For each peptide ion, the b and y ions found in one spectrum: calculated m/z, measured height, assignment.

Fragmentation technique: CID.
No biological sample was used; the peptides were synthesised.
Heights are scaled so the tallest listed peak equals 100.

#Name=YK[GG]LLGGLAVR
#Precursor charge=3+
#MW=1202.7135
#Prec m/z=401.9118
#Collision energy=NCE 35
m/z | relative abundance | Annotation
--- | --- | ---
136.074 | 1 | immonium Y
173.116 | 4 | y3++
175.119 | 3 | y1
229.658 | 11 | y4++
258.169 | 9 | y5++
274.187 | 27 | y2
286.679 | 14 | y6++
316.692 | 8 | b4++
343.221 | 3 | y7++
345.224 | 100 | y3
373.713 | 27 | b6++
430.255 | 43 | b7++
458.309 | 9 | y4
465.774 | 25 | b8++
515.330 | 5 | y5
519.293 | 4 | b3
572.352 | 15 | y6
632.377 | 12 | b4
689.398 | 8 | b5
746.420 | 18 | b6
859.504 | 3 | b7
$$$$

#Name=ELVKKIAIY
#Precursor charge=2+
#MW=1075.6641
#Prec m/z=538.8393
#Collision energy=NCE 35
m/z | relative abundance | Annotation
--- | --- | ---
182.081 | 65 | y1
243.134 | 50 | b2
295.165 | 61 | y2
299.700 | 2 | b5++
342.202 | 9 | b3
356.242 | 11 | b6++
366.202 | 11 | y3
368.242 | 17 | y6++
391.760 | 15 | b7++
417.776 | 80 | y7++
448.302 | 100 | b8++
470.297 | 9 | b4
474.318 | 63 | y8++
479.286 | 7 | y4
598.392 | 15 | b5
607.381 | 57 | y5
711.476 | 17 | b6
735.476 | 74 | y6
782.513 | 41 | b7
834.545 | 52 | y7
895.598 | 54 | b8
947.629 | 4 | y8
$$$$

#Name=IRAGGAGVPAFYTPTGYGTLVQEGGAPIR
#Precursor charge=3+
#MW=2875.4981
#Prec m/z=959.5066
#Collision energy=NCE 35
m/z | relative abundance | Annotation
--- | --- | ---
385.256 | 31 | y3
456.293 | 9 | y4
499.283 | 2 | b11++
513.314 | 10 | y5
526.310 | 1 | b6
570.336 | 30 | y6
580.814 | 6 | b12++
583.331 | 2 | b7
599.333 | 2 | y12++
631.338 | 15 | b13++
679.864 | 2 | b14++
680.865 | 3 | y13++
682.399 | 42 | b8
699.378 | 29 | y7
709.375 | 5 | y14++
730.388 | 6 | b15++
758.899 | 8 | b16++
759.899 | 2 | y15++
779.452 | 2 | b9
808.426 | 77 | y16++
827.437 | 63 | y8
840.431 | 42 | b17++
850.489 | 14 | b10
858.949 | 27 | y17++
868.941 | 12 | b18++
919.465 | 24 | b19++
926.505 | 54 | y9
940.481 | 6 | y18++
976.007 | 17 | b20++
997.558 | 11 | b11
1014.015 | 5 | y19++
1025.542 | 57 | b21++
1039.589 | 18 | y10
1089.571 | 25 | b22++
1098.060 | 56 | y21++
1140.637 | 11 | y11
1154.092 | 41 | b23++
1160.621 | 14 | b12
1176.105 | 2 | y23++
1182.603 | 16 | b24++
1197.659 | 36 | y12
1211.114 | 22 | b25++
1240.134 | 1 | y25++
1246.632 | 100 | b26++
1261.669 | 39 | b13
1295.158 | 1 | b27++
1304.164 | 1 | y27++
1351.700 | 23 | b28++
1360.722 | 7 | y13
1417.743 | 7 | y14
1459.769 | 4 | b15
1516.791 | 3 | b16
1518.791 | 2 | y15
1615.844 | 20 | y16
1679.854 | 2 | b17
1716.891 | 4 | y17
$$$$

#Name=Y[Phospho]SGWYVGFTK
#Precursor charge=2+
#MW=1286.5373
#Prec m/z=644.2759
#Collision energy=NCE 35
m/z | relative abundance | Annotation
--- | --- | ---
248.160 | 11 | y2
331.069 | 13 | b2
388.090 | 5 | b3
395.229 | 7 | y3
452.250 | 74 | y4
479.245 | 1 | y8++
522.761 | 1 | y9++
551.319 | 39 | y5
574.170 | 43 | b4
714.382 | 100 | y6
737.233 | 22 | b5
836.302 | 46 | b6
893.323 | 5 | b7
900.461 | 12 | y7
957.483 | 53 | y8
1040.391 | 22 | b8
1044.515 | 4 | y9
1141.439 | 6 | b9
$$$$

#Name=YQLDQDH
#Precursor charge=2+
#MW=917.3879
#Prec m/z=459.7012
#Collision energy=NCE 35
m/z | relative abundance | Annotation
--- | --- | ---
156.077 | 1 | y1
257.598 | 2 | y4++
271.104 | 1 | y2
292.129 | 51 | b2
378.170 | 3 | y6++
399.162 | 4 | y3
405.213 | 8 | b3
514.189 | 19 | y4
520.240 | 2 | b4
627.273 | 100 | y5
755.332 | 2 | y6
763.326 | 1 | b6
$$$$

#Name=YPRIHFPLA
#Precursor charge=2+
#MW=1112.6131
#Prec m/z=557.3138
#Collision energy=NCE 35
m/z | relative abundance | Annotation
--- | --- | ---
203.139 | 2 | y2
300.192 | 36 | y3
334.187 | 1 | b5++
407.722 | 15 | b6++
417.224 | 2 | b3
447.260 | 20 | y4
456.248 | 32 | b7++
475.782 | 6 | y8++
512.790 | 66 | b8++
530.309 | 4 | b4
584.319 | 2 | y5
667.367 | 35 | b5
814.436 | 100 | b6
853.504 | 1 | y7
$$$$